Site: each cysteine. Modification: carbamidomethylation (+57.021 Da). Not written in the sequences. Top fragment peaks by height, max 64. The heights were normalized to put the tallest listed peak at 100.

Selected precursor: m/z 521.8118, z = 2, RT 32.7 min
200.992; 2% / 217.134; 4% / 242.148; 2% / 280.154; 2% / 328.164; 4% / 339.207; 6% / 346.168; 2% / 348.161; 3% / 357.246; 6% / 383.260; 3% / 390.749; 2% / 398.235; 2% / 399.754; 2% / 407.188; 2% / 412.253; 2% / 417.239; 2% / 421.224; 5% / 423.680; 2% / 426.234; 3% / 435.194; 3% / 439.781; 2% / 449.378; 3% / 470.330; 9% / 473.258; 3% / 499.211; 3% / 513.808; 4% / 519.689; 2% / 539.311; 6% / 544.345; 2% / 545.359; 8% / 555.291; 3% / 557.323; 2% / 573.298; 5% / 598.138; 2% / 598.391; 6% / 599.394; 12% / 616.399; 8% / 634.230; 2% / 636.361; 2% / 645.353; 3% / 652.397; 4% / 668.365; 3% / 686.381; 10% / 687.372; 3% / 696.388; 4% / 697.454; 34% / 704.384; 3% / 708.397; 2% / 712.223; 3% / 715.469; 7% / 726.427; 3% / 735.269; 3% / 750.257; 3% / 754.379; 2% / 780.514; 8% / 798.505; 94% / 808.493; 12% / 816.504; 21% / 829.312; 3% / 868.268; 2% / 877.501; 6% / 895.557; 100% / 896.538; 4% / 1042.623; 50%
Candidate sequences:
1. FPTVQLPLK (prob. 0.99)
Modifications: none | Precursor error: -12.7 ppm | Share of listed intensity explained: 65% | Backbone bonds with an ion: 6 of 8 | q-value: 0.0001 | Taxon: Periconia digitata | Observed mass: 1041.609 Da | Residues the ladder does not order: P7-K9
Assigned peaks: y3 (357.246), y4 (470.330), y5 (598.391), y6 (697.454), y7 (798.505), y7++ (399.754), y8 (895.557), b5 (573.298), b6 (686.381), y7-H2O++ (390.749), b3-H2O (328.164), b5-H2O (555.291), b6-H2O (668.365), a2 (217.134), precursor (1042.623), int. QL (242.148), int. PTVQ (426.234), int. PTVQL (539.311)

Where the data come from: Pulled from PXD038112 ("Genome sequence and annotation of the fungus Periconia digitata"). The biological source of the sample is Periconia digitata. Conditions of this sample: strain: Y3 (CNCM I-4278); material: mycelium. The proteins were cleaved with trypsin. Acquisition was done on timsTOF Pro.